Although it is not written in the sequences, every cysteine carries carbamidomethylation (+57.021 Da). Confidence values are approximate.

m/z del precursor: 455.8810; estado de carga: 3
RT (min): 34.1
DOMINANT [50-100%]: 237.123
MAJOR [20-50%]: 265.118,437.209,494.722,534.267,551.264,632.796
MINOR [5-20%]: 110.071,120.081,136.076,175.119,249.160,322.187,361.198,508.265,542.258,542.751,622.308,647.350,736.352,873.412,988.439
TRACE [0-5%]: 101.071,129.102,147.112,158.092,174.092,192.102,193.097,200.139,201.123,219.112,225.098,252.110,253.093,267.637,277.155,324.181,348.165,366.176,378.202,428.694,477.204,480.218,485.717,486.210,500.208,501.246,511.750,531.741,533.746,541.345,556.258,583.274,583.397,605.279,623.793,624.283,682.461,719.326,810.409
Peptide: TYLDHNNFWR
P(correct): 99%
Elemental formula: C63H84N18O17; Precursor mass error: -3.7 ppm; Matched intensity: 80%; Protein: Amine oxidase [flavin-containing] B (MAOB, P27338); Protein positions: 111-120; Taxon: Homo sapiens; Precursor neutral mass: 1364.621 Da; Stretches of unproven order: none
Fragment matches:
ion	m/z
a2	237.123
y8^2+	551.264
y6^2+	437.209
y7^2+	494.722
b2	265.118
y9^2+	632.796
imm(Y)	136.076
y5	736.352
imm(H)	110.071
y4	622.308
y8-H2O^2+	542.258
y7	988.439
y8-NH3^2+	542.751
y1	175.119
y6	873.412
y2	361.198
internal YL-CO	249.160
imm(F)	120.081
y3	508.265
internal DH	253.093
internal LDH	366.176
y9-NH3^2+	624.283
y7-H2O^2+	485.717
y7-NH3^2+	486.210
y6-NH3^2+	428.694
y5-NH3	719.326
internal DH-CO	225.098
internal YL	277.155
y9-H2O^2+	623.793
internal HN	252.110
b3	378.202
internal LDHN	480.218
y1-NH3	158.092
y4-NH3	605.279

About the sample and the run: Sample: Homo sapiens. Recorded for this sample: clinical group: histologically normal; time: adult; material: liver; extract: SDS-PAGE gel protein fractionation; method: gel fractionation, LTQ Orbitrap Velos; fraction: 02. Frag. method: HCD.